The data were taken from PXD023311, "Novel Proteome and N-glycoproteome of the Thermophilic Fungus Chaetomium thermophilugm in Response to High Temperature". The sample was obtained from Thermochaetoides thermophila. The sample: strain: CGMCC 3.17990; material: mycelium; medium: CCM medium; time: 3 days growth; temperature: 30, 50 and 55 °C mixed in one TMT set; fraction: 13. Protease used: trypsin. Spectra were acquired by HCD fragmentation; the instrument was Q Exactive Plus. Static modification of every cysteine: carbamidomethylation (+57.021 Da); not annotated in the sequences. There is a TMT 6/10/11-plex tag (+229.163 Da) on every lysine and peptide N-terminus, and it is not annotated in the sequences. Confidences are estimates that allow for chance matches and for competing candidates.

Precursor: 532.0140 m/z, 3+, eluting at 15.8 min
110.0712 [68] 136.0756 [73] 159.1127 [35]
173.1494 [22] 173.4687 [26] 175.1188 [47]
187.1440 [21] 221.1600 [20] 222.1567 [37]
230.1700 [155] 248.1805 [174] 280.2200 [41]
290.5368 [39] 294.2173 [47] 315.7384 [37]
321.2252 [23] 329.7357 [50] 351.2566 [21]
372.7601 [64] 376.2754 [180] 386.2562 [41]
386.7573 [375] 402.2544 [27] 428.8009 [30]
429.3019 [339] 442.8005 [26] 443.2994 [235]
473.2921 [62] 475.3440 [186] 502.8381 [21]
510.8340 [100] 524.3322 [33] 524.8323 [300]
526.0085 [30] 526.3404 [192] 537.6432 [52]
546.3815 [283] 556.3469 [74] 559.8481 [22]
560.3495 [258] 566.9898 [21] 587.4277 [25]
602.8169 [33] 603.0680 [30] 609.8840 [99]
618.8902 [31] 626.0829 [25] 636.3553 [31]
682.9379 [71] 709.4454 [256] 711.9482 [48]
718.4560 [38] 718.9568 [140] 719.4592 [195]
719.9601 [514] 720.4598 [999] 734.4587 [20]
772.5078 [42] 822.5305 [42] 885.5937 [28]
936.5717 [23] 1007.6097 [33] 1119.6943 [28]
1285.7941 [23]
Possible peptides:
#1 KANIYAVK (99%)
Chemical formula: C66[13C]12H131N14[15N]3O17
Theoretical neutral mass: 1593.0222 Da
Share of listed intensity explained: 44%
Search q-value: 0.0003
Residues whose order the peaks leave open: none
Peak identities: imm Y (136.0756); whole tag (230.1700); b1²⁺ (294.2173); b2-NH3²⁺ (321.2252); b2²⁺ (329.7357); y1 (376.2754); b3²⁺ (386.7573); b4²⁺ (443.2994); y2 (475.3440); b5²⁺ (524.8323); p-H2O³⁺ (526.0085); p-NH3³⁺ (526.3404); y3 (546.3815); b6²⁺ (560.3495); b1 (587.4277); b7²⁺ (609.8840); y4 (709.4454); b3 (772.5078); y5 (822.5305); b4 (885.5937); y6 (936.5717); y7 (1007.6097); b6 (1119.6943)